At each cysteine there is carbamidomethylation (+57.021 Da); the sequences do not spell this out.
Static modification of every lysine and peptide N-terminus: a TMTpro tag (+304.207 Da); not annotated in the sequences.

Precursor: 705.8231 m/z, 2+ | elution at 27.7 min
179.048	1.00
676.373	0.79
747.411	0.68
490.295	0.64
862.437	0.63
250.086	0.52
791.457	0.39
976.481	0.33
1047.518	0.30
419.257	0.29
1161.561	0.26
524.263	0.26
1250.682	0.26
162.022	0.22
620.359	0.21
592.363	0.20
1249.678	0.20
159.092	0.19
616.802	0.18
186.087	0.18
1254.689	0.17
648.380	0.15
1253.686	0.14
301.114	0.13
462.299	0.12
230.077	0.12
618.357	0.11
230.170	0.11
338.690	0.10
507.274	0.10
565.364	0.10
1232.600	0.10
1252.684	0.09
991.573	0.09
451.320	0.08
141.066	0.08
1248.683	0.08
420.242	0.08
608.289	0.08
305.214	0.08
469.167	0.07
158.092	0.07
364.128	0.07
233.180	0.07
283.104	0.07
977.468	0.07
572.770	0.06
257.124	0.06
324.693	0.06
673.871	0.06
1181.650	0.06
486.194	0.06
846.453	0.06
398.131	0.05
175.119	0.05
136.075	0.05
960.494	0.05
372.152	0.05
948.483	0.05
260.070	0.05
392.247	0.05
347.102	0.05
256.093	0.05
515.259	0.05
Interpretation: NAWADNANAC
ID confidence: 99%
Modified residues: only the fixed ones
Calculated monoisotopic mass: 1409.6319 Da
Bonds covered: 9 of 9
Taxon: Mus musculus
Cleavage: one end was not made by the enzyme
Order not shown by the fragments: none
Marked peaks: 158.092: internal NA-CO, 159.092: immonium W, 179.048: y1, 186.087: internal NA, 230.077: internal DN, 250.086: y2, 257.124: internal ANA, 301.114: internal ADN, 305.214: whole tag, 347.102: y3-NH3, 364.128: y3, 372.152: internal ADNA, 419.257: b1, 462.299: a2, 490.295: b2, 648.380: a3, 676.373: b3, 747.411: b4, 862.437: b5, 948.483: a6, 976.481: b6, 1047.518: b7, 1161.561: b8, 1232.600: b9

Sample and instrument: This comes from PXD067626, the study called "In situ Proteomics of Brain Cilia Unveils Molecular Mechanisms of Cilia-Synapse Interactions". Source organism: Mus musculus. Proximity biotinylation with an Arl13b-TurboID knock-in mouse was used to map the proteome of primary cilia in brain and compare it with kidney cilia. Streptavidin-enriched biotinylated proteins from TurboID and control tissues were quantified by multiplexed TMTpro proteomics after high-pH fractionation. The sample: extract: streptavidin-enriched biotinylated proteins; fraction: fraction 4. Proteins were cut into peptides with trypsin. How were the ions fragmented? By HCD.